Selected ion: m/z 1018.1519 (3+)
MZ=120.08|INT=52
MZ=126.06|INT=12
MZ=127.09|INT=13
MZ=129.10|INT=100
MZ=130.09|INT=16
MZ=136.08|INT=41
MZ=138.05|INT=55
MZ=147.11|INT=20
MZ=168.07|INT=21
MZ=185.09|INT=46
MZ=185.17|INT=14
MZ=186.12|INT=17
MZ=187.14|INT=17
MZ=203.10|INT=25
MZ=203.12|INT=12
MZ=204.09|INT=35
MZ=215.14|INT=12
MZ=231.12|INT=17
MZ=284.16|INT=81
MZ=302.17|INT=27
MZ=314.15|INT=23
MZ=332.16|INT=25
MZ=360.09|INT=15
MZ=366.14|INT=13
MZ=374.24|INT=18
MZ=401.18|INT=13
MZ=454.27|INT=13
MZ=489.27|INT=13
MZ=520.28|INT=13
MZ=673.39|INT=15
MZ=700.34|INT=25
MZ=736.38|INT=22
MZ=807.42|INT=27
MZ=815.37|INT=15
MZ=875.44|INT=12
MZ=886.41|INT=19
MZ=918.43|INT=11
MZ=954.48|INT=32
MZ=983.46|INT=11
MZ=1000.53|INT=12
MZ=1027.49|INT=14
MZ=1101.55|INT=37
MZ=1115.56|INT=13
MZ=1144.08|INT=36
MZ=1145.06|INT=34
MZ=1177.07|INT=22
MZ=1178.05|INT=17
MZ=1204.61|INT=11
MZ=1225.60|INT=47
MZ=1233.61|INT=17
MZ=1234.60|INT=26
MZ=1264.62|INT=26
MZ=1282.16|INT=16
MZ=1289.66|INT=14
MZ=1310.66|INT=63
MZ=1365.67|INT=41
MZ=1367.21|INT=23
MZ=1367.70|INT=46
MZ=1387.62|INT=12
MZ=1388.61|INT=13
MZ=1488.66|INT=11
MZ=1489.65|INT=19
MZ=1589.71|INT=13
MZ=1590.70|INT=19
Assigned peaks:
mz,ion
120.08,imm F
136.08,imm Y
360.09,b3
700.34,b6
736.38,y6
807.42,y7
815.37,b7
886.41,b8
954.48,y8
1027.49,y18++
1101.55,y9
1177.07,y21++
1233.61,y22++
1264.62,y10
1365.67,y11
Sequence: C[Pyro-carbamidomethyl]SEVKIDAITTDDAGKTYFFAGPIYMR 40%; other 60%

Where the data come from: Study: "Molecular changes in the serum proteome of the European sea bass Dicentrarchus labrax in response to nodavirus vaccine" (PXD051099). Organism: Dicentrarchus labrax. The protease used was trypsin. Measured on Orbitrap Exploris 480.